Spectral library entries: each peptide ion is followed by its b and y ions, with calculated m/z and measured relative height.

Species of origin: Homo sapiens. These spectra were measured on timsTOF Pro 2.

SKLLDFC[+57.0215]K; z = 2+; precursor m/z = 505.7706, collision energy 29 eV
307.143 (11) [y2]
329.218 (50) [b3]
454.212 (83) [y3]
569.239 (79) [y4]
682.323 (50) [y5]
704.398 (19) [b6]
795.407 (100) [y6]

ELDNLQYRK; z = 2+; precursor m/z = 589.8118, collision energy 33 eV
466.277 (100) [y3]
594.336 (34) [y4]
707.420 (13) [y5]
821.463 (36) [y6]
936.490 (73) [y7]
1049.574 (17) [y8]

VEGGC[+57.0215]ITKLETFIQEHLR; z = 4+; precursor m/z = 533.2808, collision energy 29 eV
425.262 (21) [y3]
554.305 (100) [y4]
643.349 (33) [y10 2+]
682.363 (44) [y5]
795.447 (44) [y6]
942.516 (19) [y7]
1172.606 (24) [y9]
1285.690 (18) [y10]

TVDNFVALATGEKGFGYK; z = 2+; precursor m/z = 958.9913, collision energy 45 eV
367.198 (13) [y3]
430.193 (39) [b4]
514.266 (14) [y4]
571.287 (45) [y5]
577.262 (100) [b5]
676.330 (15) [b6]
699.382 (12) [y6]
747.367 (29) [b7]
828.425 (59) [y7]
860.451 (13) [b8]
885.446 (28) [y8]
986.494 (29) [y9]
1057.531 (47) [y10]
1170.615 (41) [y11]
1241.652 (82) [y12]
1340.721 (14) [y13]
1346.695 (14) [b13]
1487.789 (12) [y14]

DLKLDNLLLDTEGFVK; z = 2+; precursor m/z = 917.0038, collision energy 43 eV
357.213 (50) [b3]
393.250 (10) [y3]
450.271 (33) [y4]
470.297 (100) [b4]
579.314 (89) [y5]
585.324 (13) [b5]
680.361 (47) [y6]
699.367 (10) [b6]
795.388 (44) [y7]
812.451 (34) [b7]
908.472 (24) [y8]
925.535 (39) [b8]
1021.556 (57) [y9]
1038.619 (12) [b9]
1134.641 (24) [y10]
1248.683 (11) [y11]
1363.710 (20) [y12]
1383.737 (25) [b12]
1476.794 (11) [y13]
1604.889 (42) [y14]

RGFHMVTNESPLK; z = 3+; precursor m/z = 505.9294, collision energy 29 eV
344.187 (49) [y6 2+]
357.250 (32) [y3]
361.198 (67) [b3]
364.687 (69) [b6 2+]
415.211 (30) [b7 2+]
444.282 (30) [y4]
472.232 (100) [b8 2+]
498.257 (99) [b4]
536.753 (59) [b9 2+]
573.324 (70) [y5]
578.295 (33) [y10 2+]
580.269 (30) [b10 2+]
629.298 (48) [b5]
651.829 (33) [y11 2+]
687.367 (33) [y6]
728.366 (30) [b6]
788.415 (85) [y7]
887.483 (33) [y8]

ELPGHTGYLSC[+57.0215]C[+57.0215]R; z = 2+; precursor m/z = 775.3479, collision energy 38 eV
495.180 (28) [y3]
534.267 (52) [b5]
582.212 (50) [y4]
635.315 (8) [b6]
692.336 (8) [b7]
695.296 (41) [y5]
858.360 (37) [y6]
915.381 (57) [y7]
1016.429 (100) [y8]
1153.488 (11) [y9]
1210.509 (35) [y10]
1307.562 (19) [y11]

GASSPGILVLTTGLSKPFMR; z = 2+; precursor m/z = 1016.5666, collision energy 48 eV
303.130 (39) [b4]
400.183 (15) [b5]
453.228 (43) [y3]
457.204 (17) [b6]
550.281 (100) [y4]
570.288 (34) [b7]
683.372 (15) [b8]
765.408 (9) [y6]
782.441 (16) [b9]
878.492 (15) [y7]
895.525 (21) [b10]
935.513 (36) [y8]
996.572 (45) [b11]
1036.561 (7) [y9]
1137.609 (26) [y10]
1250.693 (61) [y11]
1267.726 (19) [b14]
1349.761 (8) [y12]
1462.845 (30) [y13]
1482.853 (8) [b16]

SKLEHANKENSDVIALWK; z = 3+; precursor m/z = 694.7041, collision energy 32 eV
333.192 (33) [y2]
517.313 (43) [y4]
523.287 (67) [y9 2+]
576.294 (100) [b10 2+]
595.320 (10) [b5]
619.810 (38) [b11 2+]
666.357 (79) [b6]
677.323 (9) [b12 2+]
708.878 (39) [y12 2+]
726.857 (21) [b13 2+]
780.400 (10) [b7]
783.400 (67) [b14 2+]
812.926 (54) [y14 2+]
844.493 (47) [y7]
875.460 (48) [b16 2+]
908.495 (9) [b8]
933.989 (31) [y16 2+]
1045.568 (22) [y9]

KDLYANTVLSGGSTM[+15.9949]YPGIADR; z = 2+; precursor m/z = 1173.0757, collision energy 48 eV
357.213 (52) [b3]
361.183 (52) [y3]
474.267 (29) [y4]
520.277 (13) [b4]
531.289 (12) [y5]
591.314 (74) [b5]
628.341 (85) [y6]
791.405 (13) [y7]
806.404 (18) [b7]
905.473 (68) [b8]
1018.557 (100) [b9]
1327.595 (66) [y13]
1440.679 (41) [y14]
1640.795 (55) [y16]

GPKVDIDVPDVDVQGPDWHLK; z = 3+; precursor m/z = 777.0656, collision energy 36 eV
382.245 (14) [b4]
397.256 (31) [y3]
426.722 (85) [y7 2+]
518.769 (74) [b10 2+]
583.335 (51) [y4]
597.799 (100) [y10 2+]
610.356 (16) [b6]
625.817 (28) [b12 2+]
725.383 (84) [b7]
753.373 (82) [y13 2+]
795.415 (51) [y6]
824.451 (55) [b8]
852.436 (31) [y7]
966.971 (18) [b18 2+]
980.495 (16) [y8]
1036.531 (34) [b10]
1079.563 (16) [y9]
1250.626 (70) [b12]
1505.738 (18) [y13]